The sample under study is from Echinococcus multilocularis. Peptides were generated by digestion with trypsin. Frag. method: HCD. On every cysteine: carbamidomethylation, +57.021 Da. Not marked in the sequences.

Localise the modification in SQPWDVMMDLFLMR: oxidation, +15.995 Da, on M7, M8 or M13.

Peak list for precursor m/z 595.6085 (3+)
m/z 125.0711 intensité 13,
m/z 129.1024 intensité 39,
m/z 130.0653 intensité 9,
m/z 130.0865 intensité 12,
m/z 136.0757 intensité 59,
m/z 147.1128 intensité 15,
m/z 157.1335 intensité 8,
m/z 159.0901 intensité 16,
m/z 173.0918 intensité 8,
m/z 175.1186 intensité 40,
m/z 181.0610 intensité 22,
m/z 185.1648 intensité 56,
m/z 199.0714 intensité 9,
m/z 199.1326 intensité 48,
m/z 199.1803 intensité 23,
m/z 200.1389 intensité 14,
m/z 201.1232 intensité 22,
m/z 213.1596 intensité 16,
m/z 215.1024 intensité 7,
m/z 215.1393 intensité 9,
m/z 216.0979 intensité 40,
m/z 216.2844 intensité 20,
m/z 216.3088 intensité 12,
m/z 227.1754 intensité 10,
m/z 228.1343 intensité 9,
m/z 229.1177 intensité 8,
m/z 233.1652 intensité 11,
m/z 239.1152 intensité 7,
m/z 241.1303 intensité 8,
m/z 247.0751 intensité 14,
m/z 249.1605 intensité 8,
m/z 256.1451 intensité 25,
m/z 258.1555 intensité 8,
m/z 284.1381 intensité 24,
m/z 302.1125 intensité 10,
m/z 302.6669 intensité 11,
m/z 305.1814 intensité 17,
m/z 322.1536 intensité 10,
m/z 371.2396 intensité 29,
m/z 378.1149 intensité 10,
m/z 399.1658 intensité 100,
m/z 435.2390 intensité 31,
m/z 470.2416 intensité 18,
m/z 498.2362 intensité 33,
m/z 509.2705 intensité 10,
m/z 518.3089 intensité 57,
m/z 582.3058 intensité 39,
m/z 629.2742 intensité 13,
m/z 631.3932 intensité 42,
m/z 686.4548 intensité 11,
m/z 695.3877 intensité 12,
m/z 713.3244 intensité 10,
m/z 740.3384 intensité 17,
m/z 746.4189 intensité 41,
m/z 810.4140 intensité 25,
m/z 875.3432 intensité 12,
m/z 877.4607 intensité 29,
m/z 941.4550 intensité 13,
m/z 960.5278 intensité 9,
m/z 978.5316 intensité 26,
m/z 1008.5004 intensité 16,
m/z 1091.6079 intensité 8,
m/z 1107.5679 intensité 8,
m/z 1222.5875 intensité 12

It sits on M13: SQPWDVMMDLFLM(+15.99)R. M13 fits y3 at 435.2390, y4 at 582.3058 and y6 at 810.4140; the alternative, M8, fails to. y3 at 435.2390, y4 at 582.3058 and y6 at 810.4140 can be explained by M13 but not by M7.

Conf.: confident
Fragment annotation:
159.0901 → W immonium
175.1186 → y1
199.0714 → b2-NH3
216.0979 → b2
258.1555 → y2-CH4SO
322.1536 → y2
371.2396 → y3-CH4SO
435.2390 → y3
518.3089 → y4-CH4SO
582.3058 → y4
631.3932 → y5-CH4SO
695.3877 → y5
713.3244 → b6
746.4189 → y6-CH4SO
810.4140 → y6
877.4607 → y7-CH4SO
941.4550 → y7
1008.5004 → y8-CH4SO
1107.5679 → y9-CH4SO
1222.5875 → y10-CH4SO